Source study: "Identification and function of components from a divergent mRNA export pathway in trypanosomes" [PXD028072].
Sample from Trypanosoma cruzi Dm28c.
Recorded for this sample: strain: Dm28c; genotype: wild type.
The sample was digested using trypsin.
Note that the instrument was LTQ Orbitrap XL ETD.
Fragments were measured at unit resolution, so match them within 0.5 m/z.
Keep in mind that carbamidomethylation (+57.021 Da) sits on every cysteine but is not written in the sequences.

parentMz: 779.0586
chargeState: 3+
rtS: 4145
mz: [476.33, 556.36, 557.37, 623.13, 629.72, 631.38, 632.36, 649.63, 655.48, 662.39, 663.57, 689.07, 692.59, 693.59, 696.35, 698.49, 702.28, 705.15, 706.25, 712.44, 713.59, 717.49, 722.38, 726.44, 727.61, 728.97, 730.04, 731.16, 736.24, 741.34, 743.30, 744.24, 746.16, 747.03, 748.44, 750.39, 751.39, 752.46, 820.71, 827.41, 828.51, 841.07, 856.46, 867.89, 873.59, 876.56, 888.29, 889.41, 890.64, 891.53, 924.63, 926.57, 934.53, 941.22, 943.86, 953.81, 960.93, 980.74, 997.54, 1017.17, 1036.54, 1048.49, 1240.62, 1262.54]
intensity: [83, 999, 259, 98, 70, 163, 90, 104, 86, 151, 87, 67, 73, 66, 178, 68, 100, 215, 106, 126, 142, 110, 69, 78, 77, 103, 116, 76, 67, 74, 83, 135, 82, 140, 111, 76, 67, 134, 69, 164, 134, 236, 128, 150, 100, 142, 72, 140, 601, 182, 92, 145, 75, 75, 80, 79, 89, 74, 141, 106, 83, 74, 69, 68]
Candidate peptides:
  AIM[Oxidation]EGLQSSIESFVDGVPGVGAR (prob. 0.90)
Elemental formula: C100H163N27O35S | Monoisotopic mass: 2334.1526 Da | Error: +0.6 ppm | Share of listed intensity explained: 40% | Bonds covered: 8 of 22 | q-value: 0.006 | Protein: Band 7 domain-containing protein (TCDM_03041, V5BQ22) | Location: 205-227 | Organism: Trypanosoma cruzi | Observed mass: 2334.154 Da | Order taken from the database: A1-L6, Q7-S12, P18-V20, G21-R23
Matched peaks: 556.36: y6; 557.37: y6 isotope; 631.38: b6; 655.48: y7; 696.35: b13-H2O++; 712.44: y8; 741.34: b7-H2O; 827.41: y9; 841.07: b16++; 890.64: b17++; 926.57: y10; 1017.17: b20++; 1036.54: b21-H2O++; 1262.54: b12